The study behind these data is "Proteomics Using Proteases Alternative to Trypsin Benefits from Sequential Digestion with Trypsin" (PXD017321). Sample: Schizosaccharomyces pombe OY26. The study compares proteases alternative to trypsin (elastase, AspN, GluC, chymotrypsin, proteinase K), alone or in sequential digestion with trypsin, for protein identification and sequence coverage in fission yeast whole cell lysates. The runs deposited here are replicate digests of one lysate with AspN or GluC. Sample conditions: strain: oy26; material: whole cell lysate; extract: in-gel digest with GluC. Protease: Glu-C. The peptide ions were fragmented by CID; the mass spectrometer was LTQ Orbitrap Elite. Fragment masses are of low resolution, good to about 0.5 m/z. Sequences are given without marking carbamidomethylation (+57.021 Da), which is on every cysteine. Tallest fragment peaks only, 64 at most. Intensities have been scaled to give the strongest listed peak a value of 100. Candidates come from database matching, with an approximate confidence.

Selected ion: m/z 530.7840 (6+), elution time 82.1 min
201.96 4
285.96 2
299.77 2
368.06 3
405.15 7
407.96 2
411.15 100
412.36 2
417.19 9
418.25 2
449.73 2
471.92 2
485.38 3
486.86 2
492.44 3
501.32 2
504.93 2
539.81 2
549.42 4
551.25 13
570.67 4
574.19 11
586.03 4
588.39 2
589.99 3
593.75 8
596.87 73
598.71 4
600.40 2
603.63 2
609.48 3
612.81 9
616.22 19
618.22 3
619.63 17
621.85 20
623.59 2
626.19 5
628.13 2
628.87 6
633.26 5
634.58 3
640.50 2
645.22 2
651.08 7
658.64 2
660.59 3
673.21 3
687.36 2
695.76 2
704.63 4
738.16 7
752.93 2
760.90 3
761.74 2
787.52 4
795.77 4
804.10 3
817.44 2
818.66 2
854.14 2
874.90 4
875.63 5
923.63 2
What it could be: {"SNLDIHKDKLDQQAVEDLRSKITDLRE": "secure"}
Monoisotopic mass: 3178.6582 Da
Precursor error: +0.7 ppm
Bonds covered: 4 of 26
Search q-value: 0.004
Protein match: Iron-sulfur cluster biogenesis chaperone, mitochondrial (ssc1, P22774)
Residues: 591-617
Protein's organism: Schizosaccharomyces pombe
Measured neutral mass: 3178.660 Da
What each peak is: y3 (417.19); y5 (633.26); y13++ (787.52); b2 (201.96); b14++ (804.10); y5-NH3 or y10++ (616.22); y3 13C (418.25)